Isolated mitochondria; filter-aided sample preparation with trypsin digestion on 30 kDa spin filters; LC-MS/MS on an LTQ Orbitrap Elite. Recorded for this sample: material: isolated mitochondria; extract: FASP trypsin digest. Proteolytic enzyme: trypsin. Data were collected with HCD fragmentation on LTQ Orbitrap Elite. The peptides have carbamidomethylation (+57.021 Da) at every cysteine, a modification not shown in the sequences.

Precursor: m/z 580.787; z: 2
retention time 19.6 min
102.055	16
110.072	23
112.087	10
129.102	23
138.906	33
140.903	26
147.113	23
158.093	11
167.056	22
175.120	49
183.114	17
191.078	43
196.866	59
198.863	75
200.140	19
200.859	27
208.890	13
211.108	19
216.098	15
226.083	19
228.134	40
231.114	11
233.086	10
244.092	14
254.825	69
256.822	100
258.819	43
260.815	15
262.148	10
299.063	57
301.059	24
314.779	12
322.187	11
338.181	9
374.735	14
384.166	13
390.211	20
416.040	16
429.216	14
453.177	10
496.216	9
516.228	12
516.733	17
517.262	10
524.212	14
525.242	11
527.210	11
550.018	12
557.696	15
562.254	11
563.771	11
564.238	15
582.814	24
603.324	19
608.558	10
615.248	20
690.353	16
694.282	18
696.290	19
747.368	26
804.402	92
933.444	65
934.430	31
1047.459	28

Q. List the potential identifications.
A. INEGGSNVQSR - very high

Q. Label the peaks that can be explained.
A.
E immonium	102.055
R-NH3 immonium	112.087
y(1)-NH3+	158.093
y(1)+	175.120
a(2)+	200.140
b(2)-NH3+	211.108
internal EGG-H2O	226.083
b(2)+	228.134
internal EGG	244.092
y(2)+	262.148
y(3)+	390.211
y(5)+	603.324
y(6)+	690.353
y(7)+	747.368
y(8)+	804.402
y(9)+	933.444

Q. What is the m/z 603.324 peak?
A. Assignment for m/z 603.324: y(5)+, i.e. the last 5 residues (NVQSR), charge 1+.

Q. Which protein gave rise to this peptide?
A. NADH dehydrogenase (Ubiquinone) complex I, assembly factor 6 (NDU1, A0A1D8PJ15), residues 67 to 77.